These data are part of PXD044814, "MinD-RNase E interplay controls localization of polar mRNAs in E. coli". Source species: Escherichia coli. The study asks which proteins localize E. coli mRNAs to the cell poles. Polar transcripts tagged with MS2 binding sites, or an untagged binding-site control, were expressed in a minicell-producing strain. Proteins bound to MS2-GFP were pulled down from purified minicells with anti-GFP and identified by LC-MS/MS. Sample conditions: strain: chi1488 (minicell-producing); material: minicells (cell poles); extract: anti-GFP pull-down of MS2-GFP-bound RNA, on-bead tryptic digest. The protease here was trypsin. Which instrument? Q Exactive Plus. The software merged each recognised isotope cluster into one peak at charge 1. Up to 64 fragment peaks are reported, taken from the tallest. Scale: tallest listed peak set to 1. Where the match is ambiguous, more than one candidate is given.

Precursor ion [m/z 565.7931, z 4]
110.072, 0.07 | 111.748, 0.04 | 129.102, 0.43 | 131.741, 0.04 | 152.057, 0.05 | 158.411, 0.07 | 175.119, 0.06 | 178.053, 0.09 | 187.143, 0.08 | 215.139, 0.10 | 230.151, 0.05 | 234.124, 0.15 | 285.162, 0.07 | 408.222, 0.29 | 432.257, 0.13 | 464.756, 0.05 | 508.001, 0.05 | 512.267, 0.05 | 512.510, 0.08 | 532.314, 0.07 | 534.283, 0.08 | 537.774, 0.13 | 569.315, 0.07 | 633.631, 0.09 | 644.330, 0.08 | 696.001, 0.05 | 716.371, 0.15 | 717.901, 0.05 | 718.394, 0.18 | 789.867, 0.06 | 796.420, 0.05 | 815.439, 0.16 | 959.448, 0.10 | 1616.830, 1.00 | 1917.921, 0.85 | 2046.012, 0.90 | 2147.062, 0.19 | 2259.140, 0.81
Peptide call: ITKGEDLREQGYMGLHTVGR
Posterior probability: 90%
PTMs: none | Formula: C96H158N30O31S | Calculated mass: 2259.1430 Da | Precursor error: +0.1 ppm | Share of listed intensity explained: 53% | Bond coverage: 7 of 19 | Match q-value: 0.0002 | Order not fixed by the main ion series: G4-D6, L7-L15, T17-G19
Peak assignments:
y1: 175.12
y4: 432.26
y5: 569.32
y5++: 285.16
y14: 1616.83
y17: 1917.92
y18: 2046.01
y19: 2147.06
b2: 215.14
b6: 644.33
b5-NH3: 512.27
a2: 187.14
internal TK: 230.15
Imm-H: 110.07